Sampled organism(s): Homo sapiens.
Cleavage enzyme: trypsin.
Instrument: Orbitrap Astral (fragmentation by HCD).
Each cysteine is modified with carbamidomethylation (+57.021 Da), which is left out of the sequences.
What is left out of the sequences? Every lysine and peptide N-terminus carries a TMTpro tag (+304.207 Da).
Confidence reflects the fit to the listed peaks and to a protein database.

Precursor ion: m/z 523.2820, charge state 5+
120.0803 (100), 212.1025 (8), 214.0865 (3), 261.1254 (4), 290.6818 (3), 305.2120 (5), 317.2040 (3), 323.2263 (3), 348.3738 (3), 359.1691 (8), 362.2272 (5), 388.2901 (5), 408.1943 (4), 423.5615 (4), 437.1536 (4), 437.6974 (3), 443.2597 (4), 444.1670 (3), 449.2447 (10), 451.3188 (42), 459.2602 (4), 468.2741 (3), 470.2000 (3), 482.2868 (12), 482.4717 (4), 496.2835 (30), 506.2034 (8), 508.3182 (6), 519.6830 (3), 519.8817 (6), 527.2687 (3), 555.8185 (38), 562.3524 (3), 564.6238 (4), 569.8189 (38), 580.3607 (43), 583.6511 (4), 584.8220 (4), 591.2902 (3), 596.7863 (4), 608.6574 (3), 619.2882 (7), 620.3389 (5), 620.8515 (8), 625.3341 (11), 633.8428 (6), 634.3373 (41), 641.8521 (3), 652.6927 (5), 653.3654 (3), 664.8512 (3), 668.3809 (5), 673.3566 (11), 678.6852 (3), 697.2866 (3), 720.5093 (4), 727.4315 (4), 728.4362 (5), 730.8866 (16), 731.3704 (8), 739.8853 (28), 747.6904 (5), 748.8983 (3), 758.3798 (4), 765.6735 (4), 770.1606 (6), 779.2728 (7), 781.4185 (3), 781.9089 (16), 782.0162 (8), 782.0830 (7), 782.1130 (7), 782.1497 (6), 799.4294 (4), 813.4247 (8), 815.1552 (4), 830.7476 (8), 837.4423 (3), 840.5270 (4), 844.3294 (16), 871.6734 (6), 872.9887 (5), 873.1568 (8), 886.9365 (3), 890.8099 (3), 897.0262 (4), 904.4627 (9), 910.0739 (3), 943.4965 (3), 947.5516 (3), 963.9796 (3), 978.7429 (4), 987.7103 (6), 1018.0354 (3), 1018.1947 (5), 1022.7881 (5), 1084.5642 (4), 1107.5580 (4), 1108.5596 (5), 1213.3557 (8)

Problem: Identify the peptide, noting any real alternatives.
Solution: YVRPGGGFEPNFM[Oxidation]LFEK (confidence 99%)

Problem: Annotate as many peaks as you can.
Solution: 120.0803 immonium F, 212.1025 int(PN), 261.1254 int(M[Oxidation]L), 290.6818 y2 2+, 305.2120 tag ion, 359.1691 int(PNF), 362.2272 b3 2+, 408.1943 int(FM[Oxidation]L), 451.3188 y1, 459.2602 b6-NH3 2+, 468.2741 b1, 496.2835 b7 2+, 506.2034 int(PNFM[Oxidation]), 519.6830 precursor-H2O 5+, 519.8817 precursor-NH3 5+, 562.3524 y2-H2O, 569.8189 b8 2+, 580.3607 y2, 619.2882 int(PNFM[Oxidation]L), 625.3341 b9-H2O 2+, 634.3373 b9 2+, 664.8512 y8-NH3 2+, 673.3566 y8 2+, 727.4315 y3, 730.8866 b11-H2O 2+, 731.3704 b11-NH3 2+, 739.8853 b11 2+, 813.4247 b12 2+, 840.5270 y4, 886.9365 b13 2+, 943.4965 b14 2+

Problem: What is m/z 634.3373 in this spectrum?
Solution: At m/z 634.3373: b9 2+, corresponding to the first 9 residues (YVRPGGGFE), charge 2+.

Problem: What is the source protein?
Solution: Glutathione peroxidase 1 (GPX1, P07203), residues 98 to 114.

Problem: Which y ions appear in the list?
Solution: y1, y2, y3, y4 and y8.

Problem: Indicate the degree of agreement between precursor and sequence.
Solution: From the calculated m/z, 523.2824, an error of -0.7 ppm follows.